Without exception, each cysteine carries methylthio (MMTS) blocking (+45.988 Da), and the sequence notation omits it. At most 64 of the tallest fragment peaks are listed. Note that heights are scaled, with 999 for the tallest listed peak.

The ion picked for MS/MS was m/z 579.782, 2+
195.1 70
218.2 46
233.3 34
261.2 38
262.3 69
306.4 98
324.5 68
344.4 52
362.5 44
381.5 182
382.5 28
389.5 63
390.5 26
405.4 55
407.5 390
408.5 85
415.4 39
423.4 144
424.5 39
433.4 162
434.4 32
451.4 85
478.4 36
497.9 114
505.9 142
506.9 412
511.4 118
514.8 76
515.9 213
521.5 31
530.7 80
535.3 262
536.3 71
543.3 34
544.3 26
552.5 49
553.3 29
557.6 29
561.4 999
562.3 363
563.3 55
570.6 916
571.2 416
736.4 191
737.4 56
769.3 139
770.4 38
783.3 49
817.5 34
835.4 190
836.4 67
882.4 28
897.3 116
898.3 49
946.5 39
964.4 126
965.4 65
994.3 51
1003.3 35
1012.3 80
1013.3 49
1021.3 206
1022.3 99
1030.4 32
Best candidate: HGEVGTGMKDK - confident
Modifications: none | Chemical formula: C47H79N15O17S | Share of listed intensity explained: 39% | Bond coverage: 7 of 10 | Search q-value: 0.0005
Peak assignments: p-H2O²⁺ at 570.6 | b10²⁺ at 506.9 | y10 at 1021.3 | y7 at 736.4 | y8 at 835.4 | b8 at 769.3 | y9 at 964.4 | y10²⁺ at 511.4 | b9 at 897.3 | y10 13C at 1022.3 | b10 at 1012.3 | b2 at 195.1 | y8 13C at 836.4 | y9 13C at 965.4 | y7 13C at 737.4 | b10-H2O at 994.3 | b10 13C at 1013.3 | b9 13C at 898.3 | y9-H2O at 946.5 | b8 13C at 770.4 | y10-H2O at 1003.3 | y8-H2O at 817.5

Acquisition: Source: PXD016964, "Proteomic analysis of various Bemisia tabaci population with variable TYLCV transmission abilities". The sample originates from Bemisia tabaci. Proteins were proteolysed with trypsin. The measurements were made on LTQ Orbitrap Velos. Low-resolution MS/MS; allow 0.5 m/z on fragment masses.